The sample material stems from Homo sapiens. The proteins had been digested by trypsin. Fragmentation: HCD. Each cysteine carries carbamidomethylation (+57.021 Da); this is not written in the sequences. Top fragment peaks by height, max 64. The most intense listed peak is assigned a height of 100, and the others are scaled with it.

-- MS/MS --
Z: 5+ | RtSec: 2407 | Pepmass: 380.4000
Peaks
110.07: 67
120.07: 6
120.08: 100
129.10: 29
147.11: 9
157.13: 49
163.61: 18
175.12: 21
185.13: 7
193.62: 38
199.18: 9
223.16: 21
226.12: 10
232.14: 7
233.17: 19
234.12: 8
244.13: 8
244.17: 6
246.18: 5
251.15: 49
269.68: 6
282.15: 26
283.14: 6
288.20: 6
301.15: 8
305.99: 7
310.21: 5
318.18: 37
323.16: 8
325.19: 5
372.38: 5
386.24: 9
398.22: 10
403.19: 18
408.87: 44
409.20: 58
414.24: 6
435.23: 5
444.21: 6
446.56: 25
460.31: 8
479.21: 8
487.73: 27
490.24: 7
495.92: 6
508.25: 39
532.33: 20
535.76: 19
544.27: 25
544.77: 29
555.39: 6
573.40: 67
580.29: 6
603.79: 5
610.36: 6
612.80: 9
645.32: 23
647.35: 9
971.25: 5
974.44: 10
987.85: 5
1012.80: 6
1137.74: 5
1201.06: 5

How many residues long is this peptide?
Number of residues: 16.

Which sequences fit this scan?
DKGIFLHLSNQHEFGR
Match confidence: high, 99%
Close rivals: nothing close

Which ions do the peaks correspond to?
110.07	imm H
120.08	imm F
175.12	y1
223.16	LH-CO internal
226.12	b2-H2O
232.14	y2
244.13	b2
251.15	LH internal
283.14	b3-H2O
301.15	b3
323.16	y5++
386.24	a4
398.22	FLH internal
408.87	y10+++
409.20	y10+++ isotope
414.24	b4
444.21	y7++
446.56	y11+++
479.21	y8-NH3++
487.73	y8++
490.24	y4-H2O
508.25	y4
535.76	y9-NH3++
544.27	y9++
544.77	y9++ isotope
603.79	y10-H2O++
612.80	y10++
645.32	y5
974.44	y8

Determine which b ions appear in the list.
b2, b3 and b4.